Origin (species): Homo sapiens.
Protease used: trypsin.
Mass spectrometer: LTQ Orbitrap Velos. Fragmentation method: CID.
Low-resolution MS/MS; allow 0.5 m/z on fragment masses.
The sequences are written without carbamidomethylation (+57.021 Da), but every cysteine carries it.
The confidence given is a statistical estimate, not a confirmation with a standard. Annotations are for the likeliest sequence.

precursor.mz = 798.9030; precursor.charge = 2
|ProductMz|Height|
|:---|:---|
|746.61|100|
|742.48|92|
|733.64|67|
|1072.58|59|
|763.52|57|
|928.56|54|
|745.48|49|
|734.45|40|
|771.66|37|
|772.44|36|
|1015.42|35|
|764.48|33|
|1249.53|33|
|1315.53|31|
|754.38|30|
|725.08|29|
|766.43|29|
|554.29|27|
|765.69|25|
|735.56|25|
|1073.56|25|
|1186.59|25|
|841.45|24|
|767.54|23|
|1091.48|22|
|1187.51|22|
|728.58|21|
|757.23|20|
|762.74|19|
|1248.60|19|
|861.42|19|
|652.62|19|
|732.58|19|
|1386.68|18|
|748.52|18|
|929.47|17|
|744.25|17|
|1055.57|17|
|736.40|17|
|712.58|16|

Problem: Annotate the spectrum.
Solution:
mz,ion
554.29,y5
754.38,y7
841.45,y8
928.56,y9
1015.42,y10
1072.58,y11
1186.59,y12
1315.53,y13
1386.68,y14
742.48,y15^2
1055.57,y11-NH3
929.47,y9 13C
1073.56,y11 13C
1187.51,y12 13C

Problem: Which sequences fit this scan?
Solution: LPAENGSSSAETLNAK[+8.0142] (very strong, 99%)

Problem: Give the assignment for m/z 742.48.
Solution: m/z 742.48 = y15^2; the last 15 residues (PAENGSSSAETLNAK), charge 2+.